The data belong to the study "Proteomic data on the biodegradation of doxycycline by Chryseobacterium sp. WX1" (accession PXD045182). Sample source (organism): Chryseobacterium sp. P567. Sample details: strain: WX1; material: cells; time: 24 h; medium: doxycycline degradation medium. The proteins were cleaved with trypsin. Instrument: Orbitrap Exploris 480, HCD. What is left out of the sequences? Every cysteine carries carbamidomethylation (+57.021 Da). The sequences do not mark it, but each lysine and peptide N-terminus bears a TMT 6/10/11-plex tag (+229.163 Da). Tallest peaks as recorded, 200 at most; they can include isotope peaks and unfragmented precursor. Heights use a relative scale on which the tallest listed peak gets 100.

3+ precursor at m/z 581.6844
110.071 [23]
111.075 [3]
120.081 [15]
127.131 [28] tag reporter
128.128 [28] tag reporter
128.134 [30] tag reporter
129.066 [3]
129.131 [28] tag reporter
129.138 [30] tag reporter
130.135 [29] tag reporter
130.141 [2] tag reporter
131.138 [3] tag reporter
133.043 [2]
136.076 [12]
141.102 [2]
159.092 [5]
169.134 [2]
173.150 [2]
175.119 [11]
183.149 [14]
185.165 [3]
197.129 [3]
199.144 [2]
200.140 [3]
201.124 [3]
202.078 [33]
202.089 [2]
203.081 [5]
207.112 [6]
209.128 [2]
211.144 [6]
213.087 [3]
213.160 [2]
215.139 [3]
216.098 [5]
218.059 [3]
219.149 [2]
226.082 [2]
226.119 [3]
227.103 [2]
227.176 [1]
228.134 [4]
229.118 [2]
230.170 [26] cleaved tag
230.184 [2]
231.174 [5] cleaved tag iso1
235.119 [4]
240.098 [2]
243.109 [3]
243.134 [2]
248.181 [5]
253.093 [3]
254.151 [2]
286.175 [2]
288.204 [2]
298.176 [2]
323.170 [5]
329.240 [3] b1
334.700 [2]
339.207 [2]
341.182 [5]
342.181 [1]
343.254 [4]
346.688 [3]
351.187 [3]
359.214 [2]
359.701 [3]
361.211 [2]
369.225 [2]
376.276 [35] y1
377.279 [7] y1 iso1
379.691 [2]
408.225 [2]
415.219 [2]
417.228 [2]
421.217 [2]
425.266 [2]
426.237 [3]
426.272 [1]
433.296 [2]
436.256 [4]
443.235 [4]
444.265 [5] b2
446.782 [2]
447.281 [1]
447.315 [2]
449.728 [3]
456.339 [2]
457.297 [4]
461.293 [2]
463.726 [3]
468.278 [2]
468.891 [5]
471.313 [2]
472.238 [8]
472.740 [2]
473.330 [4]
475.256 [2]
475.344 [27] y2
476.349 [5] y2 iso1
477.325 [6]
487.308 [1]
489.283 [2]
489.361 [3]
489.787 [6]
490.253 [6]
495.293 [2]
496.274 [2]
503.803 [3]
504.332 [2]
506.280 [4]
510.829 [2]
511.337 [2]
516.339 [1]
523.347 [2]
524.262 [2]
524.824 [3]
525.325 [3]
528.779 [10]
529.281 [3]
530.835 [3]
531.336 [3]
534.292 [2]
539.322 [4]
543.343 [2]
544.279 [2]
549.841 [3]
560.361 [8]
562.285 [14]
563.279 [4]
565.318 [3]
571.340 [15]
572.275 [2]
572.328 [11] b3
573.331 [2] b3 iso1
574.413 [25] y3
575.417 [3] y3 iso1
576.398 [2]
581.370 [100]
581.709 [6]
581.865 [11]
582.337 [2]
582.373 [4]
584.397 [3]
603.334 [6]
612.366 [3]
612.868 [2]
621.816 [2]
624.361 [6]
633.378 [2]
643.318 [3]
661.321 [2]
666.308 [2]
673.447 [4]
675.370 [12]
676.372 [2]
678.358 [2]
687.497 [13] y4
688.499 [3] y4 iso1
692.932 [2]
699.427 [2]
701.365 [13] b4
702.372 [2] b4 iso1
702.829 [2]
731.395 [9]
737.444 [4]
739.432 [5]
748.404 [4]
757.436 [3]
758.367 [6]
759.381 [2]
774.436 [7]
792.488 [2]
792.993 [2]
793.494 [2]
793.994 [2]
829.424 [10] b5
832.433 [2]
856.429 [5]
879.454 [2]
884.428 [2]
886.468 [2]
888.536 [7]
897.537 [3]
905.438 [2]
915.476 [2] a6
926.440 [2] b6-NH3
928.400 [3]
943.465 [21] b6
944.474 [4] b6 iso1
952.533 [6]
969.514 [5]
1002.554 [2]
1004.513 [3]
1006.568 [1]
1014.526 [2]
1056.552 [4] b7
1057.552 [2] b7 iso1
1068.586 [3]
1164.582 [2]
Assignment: VDQEQNLLVVK
Conf.: firm
Modified residues: only the fixed ones; Calculated mass: 1742.0344 Da; Precursor error: -1.7 ppm; Intensity explained: 36%; Bonds covered: 10 of 10; Precursor neutral mass: 1742.031 Da; Stretches of unproven order: none